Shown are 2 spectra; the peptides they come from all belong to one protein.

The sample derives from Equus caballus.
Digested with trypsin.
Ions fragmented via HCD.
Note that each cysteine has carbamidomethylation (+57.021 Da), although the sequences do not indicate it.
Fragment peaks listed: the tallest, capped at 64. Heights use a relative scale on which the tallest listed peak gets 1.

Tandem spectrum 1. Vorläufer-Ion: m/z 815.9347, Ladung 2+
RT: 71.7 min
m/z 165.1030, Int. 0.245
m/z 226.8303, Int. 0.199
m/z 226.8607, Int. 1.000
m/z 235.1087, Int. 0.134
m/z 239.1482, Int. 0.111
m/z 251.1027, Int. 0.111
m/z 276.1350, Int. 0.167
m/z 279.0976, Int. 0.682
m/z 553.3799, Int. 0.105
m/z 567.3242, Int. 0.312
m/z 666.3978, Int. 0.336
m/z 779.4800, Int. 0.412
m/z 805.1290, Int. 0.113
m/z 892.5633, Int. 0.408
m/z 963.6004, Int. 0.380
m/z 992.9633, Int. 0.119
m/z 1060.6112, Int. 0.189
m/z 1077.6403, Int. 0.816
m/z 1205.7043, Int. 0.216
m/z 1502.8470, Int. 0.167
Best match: YDFQNALIVRYTK
Certainty: confident
Assignments:
ion	m/z
y4	567.3242
y5	666.3978
y6	779.4800
y7	892.5633
y8	963.6004
y9	1077.6403
y10	1205.7043
b2	279.0976
y9-NH3	1060.6112
a2	251.1027
internal FQ	276.1350

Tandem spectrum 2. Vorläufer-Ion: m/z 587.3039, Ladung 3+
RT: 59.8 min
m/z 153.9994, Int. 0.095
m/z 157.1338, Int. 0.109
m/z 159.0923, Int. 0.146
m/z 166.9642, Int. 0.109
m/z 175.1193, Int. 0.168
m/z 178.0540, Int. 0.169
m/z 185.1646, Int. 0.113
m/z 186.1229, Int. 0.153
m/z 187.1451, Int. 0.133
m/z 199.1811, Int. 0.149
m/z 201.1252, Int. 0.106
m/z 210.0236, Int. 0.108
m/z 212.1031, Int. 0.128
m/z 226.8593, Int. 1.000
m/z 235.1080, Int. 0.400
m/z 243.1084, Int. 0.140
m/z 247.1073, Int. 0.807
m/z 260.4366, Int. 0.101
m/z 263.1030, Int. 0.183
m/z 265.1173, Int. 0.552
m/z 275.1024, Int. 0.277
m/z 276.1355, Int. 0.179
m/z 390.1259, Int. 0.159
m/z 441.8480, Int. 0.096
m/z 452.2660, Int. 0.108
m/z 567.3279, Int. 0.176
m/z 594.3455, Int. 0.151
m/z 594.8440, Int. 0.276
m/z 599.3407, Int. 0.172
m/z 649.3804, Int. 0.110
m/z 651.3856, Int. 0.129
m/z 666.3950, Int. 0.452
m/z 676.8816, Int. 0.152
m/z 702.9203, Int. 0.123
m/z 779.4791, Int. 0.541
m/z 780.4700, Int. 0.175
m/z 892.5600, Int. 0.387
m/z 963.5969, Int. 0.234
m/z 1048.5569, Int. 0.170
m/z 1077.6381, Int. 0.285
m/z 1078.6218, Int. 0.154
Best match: EYDFQNALIVRYTK
Certainty: confident
Assignments:
ion	m/z
y4	567.3279
y5	666.3950
y6	779.4791
y7	892.5600
y8	963.5969
y9	1077.6381
y11 2+	676.8816
y10-H2O 2+	594.3455
y10-NH3 2+	594.8440
b2-H2O	275.1024
b3-H2O	390.1259
a2	265.1173

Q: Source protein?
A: Albumin (ALB, P35747).

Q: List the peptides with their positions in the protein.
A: EYDFQNALIVRYTK (423-436), YDFQNALIVRYTK (424-436).

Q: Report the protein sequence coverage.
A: 14 of 607 residues covered (2%).